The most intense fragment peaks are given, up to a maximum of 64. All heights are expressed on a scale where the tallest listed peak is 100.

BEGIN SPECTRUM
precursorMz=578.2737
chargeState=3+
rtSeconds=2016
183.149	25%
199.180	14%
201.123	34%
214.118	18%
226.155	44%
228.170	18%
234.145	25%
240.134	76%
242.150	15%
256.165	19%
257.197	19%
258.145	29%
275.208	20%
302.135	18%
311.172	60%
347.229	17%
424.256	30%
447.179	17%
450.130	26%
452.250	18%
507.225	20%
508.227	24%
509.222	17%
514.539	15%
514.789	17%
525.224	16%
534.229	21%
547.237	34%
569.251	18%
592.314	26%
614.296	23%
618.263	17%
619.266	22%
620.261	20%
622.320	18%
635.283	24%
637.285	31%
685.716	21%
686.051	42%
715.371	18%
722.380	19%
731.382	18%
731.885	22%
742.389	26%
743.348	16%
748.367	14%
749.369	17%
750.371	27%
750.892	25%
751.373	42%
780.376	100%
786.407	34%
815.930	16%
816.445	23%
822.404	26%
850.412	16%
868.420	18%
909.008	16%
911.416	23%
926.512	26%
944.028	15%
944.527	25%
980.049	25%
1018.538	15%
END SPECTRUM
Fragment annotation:
* 780.376 = y7
* 592.314 = y5
* 822.404 = b8
* 234.145 = y2
* 911.416 = y8
* 619.266 = b12-H2O²⁺
* 347.229 = y3
Top hit: FKTTTGDAMGMNMISK, 90%
PTMs: none
Chemical formula: C72H121N19O24S3
Error: -0.1 ppm
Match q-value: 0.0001
Residues the ladder does not order: F1-A8, G10-M11, N12-M13, S15-K16

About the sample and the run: Sampled organism(s): Thermochaetoides thermophila. Sample details: material: purified mitochondrial complex I. Peptides were produced with trypsin as the protease. The instrument was Orbitrap Fusion Lumos, and the fragmentation method was HCD.